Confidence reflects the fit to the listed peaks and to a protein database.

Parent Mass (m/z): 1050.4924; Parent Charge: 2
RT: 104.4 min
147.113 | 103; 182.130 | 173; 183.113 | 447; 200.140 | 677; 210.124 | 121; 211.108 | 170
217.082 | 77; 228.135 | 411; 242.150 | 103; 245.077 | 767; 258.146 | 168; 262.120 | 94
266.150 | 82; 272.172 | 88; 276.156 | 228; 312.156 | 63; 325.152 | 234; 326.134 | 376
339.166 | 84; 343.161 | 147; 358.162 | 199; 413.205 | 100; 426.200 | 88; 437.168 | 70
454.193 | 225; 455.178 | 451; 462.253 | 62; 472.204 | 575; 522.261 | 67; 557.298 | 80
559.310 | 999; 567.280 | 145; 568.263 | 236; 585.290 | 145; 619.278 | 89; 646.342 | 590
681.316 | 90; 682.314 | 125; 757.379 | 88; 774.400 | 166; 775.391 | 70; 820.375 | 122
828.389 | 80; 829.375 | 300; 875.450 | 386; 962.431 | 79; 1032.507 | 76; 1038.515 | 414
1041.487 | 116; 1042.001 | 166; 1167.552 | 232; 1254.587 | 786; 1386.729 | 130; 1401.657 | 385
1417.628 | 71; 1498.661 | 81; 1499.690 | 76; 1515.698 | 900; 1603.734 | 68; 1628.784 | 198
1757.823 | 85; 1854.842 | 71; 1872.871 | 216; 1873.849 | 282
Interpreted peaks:
147.113	y1
200.140	a2
210.124	b2-H2O
211.108	b2-NH3
217.082	int SE
228.135	b2
245.077	int DE
258.146	y2-H2O
262.120	int NF
276.156	y2
325.152	b3-H2O
326.134	b3-NH3
343.161	b3
358.162	int DEI
413.205	int PSVE
454.193	b4-H2O
455.178	b4-NH3
462.253	y4
472.204	b4
557.298	a5
559.310	y5
567.280	b5-H2O
568.263	b5-NH3
585.290	b5
619.278	y11-NH3^2
646.342	y6
681.316	b6-H2O
757.379	y7-NH3
774.400	y7
828.389	b7-H2O
829.375	b7-NH3
875.450	y8
1038.515	y9
1041.487	p-H2O^2
1167.552	y10
1254.587	y11
1401.657	y12
1498.661	y13-NH3
1515.698	y13
1628.784	y14
1757.823	y15
1854.842	y16-H2O
Rank 1: QVDEINFSEYTQSPSVEK (very strong, 99%)
PTMs: none | Elemental formula: C91H138N22O35 | Precursor error: +0.4 ppm | Matched intensity: 81% | Source protein: Transcription initiation factor TFIID subunit 7-like (Taf7l, Q9D3R9) | Residues: 255-272 | Protein's organism: Mus musculus | Residues whose order the peaks leave open: Q1-V2, S15-V16

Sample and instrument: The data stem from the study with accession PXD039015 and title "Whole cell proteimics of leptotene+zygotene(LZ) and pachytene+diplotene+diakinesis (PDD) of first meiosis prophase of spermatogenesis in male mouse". The analysed material came from Mus musculus. The proteins had been digested by trypsin. MS2 spectra: HCD, acquired on Q Exactive Plus.